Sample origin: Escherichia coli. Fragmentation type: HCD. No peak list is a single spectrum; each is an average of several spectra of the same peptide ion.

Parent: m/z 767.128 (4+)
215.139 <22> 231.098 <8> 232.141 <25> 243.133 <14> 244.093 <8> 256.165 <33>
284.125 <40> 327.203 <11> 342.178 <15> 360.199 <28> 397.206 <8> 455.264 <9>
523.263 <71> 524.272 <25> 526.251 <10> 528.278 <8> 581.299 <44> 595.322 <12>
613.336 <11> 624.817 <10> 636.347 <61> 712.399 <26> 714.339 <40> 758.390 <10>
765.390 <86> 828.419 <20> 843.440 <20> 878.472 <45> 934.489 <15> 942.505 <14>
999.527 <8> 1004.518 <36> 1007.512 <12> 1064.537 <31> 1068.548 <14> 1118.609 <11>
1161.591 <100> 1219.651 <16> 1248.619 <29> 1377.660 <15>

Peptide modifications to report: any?
None to report.

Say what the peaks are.
215.139 [internal EI-CO]; 231.098 [internal TE]; 232.141 [y2]; 243.133 [internal EI]; 256.165 [b3]; 284.125 [internal PGE]; 327.203 [b4]; 360.199 [y3]; 397.206 [internal PGEI]; 455.264 [b6]; 523.263 [y4]; 524.272 [y4 M+1]; 526.251 [internal PGEIE]; 581.299 [y10++]; 595.322 [b8-H2O]; 613.336 [b8]; 624.817 [y11++]; 636.347 [y5]; 712.399 [b9]; 765.390 [y6]; 843.440 [b10]; 878.472 [y7]; 942.505 [b11]; 999.527 [b12]; 1007.512 [y8]; 1064.537 [y9]; 1068.548 [b13-H2O]; 1161.591 [y10]; 1248.619 [y11]; 1377.660 [y12]

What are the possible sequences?
AIAAGASAVMVGSMLAGTEESPGEIELYQGR
Confidence: 0.85
Alternative assignments: (+71.04)-IAAGASAVMVGSMLAGTEESPGEIELYQGR (prob. 0.05)
Different peptides fit this precursor.